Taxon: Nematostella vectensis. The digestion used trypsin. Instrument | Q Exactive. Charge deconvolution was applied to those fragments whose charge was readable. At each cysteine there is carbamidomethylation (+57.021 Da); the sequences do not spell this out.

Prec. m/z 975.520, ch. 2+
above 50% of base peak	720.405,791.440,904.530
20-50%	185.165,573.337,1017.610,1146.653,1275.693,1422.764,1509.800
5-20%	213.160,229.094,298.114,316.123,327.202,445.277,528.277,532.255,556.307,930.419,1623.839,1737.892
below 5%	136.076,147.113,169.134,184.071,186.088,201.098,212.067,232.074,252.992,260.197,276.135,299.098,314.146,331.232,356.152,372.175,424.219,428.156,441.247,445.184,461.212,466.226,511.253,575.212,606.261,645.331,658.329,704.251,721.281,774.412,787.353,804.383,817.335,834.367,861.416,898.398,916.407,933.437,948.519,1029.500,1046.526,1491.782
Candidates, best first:
  LVNNSFEELIAFQNALK (0.99)
PTMs: none
Formula: C89H140N22O27
Calculated monoisotopic mass: 1949.0258 Da
Explained intensity: 89%
Backbone bonds with an ion: 15 of 16
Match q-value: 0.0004
Neutral mass: 1949.025 Da
Order not shown by the fragments: L1-V2
Matched peaks: y1+ 147.113; y2+ 260.197; y3+ 331.232; y4+ 445.277; y5+ 573.337; y6+ 720.405; y7+ 791.440; y8+ 904.530; y9+ 1017.610; y10+ 1146.653; y11+ 1275.693; y12+ 1422.764; y13+ 1509.800; y14+ 1623.839; y15+ 1737.892; b2+ 213.160; b3+ 327.202; b4+ 441.247; b5+ 528.277; b7+ 804.383; b8+ 933.437; b9+ 1046.526; y5-NH3+ 556.307; y7-NH3+ 774.412; y13-H2O+ 1491.782; b4-NH3+ 424.219; b5-NH3+ 511.253; b8-NH3+ 916.407; b9-NH3+ 1029.500; a2+ 185.165; internal NA 186.088; internal NN-CO 201.098; internal NN 229.094; internal FQ 276.135; internal NNS-H2O 298.114; internal QNA 314.146; internal NNS 316.123; internal EEL 372.175; internal AFQN 461.212